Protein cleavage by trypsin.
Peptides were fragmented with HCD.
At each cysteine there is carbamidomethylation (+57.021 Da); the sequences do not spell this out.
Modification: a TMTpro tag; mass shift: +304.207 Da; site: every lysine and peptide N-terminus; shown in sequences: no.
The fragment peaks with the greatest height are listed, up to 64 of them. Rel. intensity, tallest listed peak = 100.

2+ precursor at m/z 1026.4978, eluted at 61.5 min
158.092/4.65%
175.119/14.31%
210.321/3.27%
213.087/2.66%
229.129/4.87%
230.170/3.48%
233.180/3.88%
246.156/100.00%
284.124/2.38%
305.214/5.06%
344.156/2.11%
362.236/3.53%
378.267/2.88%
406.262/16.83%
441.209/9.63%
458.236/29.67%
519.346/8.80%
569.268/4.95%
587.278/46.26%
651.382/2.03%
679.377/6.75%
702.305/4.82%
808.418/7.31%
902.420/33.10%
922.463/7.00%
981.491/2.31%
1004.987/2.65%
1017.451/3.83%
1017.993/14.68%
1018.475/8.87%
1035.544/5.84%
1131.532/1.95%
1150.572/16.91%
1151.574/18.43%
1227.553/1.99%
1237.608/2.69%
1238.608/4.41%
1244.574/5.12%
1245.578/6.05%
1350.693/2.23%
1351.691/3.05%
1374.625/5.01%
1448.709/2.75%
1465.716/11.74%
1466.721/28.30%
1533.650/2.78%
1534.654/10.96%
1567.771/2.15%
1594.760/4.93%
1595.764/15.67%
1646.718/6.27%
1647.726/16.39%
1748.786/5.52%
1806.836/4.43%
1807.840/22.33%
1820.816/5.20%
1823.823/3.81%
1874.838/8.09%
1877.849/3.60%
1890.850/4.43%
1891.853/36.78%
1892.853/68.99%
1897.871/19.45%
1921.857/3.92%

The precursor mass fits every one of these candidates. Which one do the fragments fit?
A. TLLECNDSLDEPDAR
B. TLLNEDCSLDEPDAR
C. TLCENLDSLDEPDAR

C
b and y ion matches: 19 for A, 17 for B and 22 for C.

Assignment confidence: high
Peak annotations:
- 246.156: y2
- 587.278: y5
- 902.420: y8
- 458.236: y4
- 1151.574: b7 isotope
- 1150.572: b7
- 406.262: b1
- 1017.993: precursor-NH3^2+
- 175.119: y1
- 1465.716: b10
- 441.209: y4-NH3
- 519.346: b2
- 808.418: b4
- 922.463: b5
- 679.377: b3
- 1646.718: y14
- 1245.578: y11 isotope
- 1035.544: b6
- 1244.574: y11
- 305.214: whole tag
- 569.268: y5-H2O
- 1594.760: b11
- 229.129: y2-NH3
- 702.305: y6
- 158.092: y1-NH3
- 1806.836: b13
- 1017.451: y9
- 1351.691: b9 isotope
- 378.267: a1
- 1533.650: y13
- 1237.608: b8
- 213.087: internal-PD
- 284.124: internal-PDA
- 1350.693: b9
- 344.156: y3-NH3
- 651.382: a3
- 1227.553: y11-NH3